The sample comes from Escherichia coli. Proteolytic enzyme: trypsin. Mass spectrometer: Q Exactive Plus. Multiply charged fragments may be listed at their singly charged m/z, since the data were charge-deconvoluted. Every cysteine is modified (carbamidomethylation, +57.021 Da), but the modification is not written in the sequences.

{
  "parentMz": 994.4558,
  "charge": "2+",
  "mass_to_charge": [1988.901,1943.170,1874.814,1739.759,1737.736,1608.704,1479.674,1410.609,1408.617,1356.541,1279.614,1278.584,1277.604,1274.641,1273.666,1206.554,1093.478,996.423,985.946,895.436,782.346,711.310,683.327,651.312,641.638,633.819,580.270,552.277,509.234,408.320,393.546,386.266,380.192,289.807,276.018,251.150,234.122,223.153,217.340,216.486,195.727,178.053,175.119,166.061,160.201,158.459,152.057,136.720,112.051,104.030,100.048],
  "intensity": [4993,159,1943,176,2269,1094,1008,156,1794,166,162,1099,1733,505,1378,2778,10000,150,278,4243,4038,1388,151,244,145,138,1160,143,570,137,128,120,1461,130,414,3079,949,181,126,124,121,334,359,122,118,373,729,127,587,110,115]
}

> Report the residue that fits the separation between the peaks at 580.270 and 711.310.
The distance between the peaks is 131.040, which fits the residue mass of methionine (M), 131.040.

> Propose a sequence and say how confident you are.
LHEEAMALPSEEEFAER, near certain, 99%

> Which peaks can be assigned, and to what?
175.119 -> y1, 651.312 -> y5, 996.423 -> y8, 1093.478 -> y9, 1206.554 -> y10, 1277.604 -> y11, 1479.674 -> y13, 1608.704 -> y14, 1737.736 -> y15, 1874.814 -> y16, 251.150 -> b2, 380.192 -> b3, 509.234 -> b4, 580.270 -> b5, 711.310 -> b6, 782.346 -> b7, 895.436 -> b8, 223.153 -> a2, 552.277 -> a5, 985.946 -> prec-NH3^2

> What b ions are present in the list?
b2, b3, b4, b5, b6, b7 and b8.